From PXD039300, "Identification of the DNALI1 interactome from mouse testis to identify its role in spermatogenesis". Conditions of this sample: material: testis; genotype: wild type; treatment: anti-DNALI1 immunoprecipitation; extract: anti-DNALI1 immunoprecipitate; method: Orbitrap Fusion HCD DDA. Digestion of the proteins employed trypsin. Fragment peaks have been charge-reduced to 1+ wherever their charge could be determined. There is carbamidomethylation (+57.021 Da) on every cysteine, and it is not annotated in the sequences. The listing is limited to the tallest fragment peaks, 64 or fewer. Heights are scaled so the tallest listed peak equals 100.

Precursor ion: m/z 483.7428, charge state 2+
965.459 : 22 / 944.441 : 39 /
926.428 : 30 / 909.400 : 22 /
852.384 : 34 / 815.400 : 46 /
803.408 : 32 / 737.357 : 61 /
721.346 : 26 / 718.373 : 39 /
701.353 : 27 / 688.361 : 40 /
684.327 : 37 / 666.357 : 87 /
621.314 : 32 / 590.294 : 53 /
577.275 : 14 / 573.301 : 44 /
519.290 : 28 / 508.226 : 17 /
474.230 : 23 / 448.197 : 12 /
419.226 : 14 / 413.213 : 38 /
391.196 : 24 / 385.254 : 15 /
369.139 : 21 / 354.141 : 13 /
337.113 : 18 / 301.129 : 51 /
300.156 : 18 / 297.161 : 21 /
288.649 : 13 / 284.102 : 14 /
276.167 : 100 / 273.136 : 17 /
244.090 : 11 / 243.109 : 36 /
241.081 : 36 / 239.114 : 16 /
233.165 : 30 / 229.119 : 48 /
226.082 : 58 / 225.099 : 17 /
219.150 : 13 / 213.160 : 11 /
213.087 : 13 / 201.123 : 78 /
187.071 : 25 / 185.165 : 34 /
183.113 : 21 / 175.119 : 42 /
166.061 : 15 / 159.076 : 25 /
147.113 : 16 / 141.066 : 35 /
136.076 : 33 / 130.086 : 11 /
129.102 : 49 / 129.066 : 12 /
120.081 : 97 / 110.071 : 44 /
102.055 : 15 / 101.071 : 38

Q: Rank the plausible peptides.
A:
1. YHFIGSSR	95%

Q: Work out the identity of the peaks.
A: 120.081 (F immonium), 666.357 (y6), 301.129 (b2), 110.071 (H immonium), 175.119 (y1), 136.076 (Y immonium), 803.408 (y7), 519.290 (y5), 273.136 (a2), 448.197 (b3)

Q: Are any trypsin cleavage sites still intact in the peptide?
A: None were missed.

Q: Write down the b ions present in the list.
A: b2 and b3.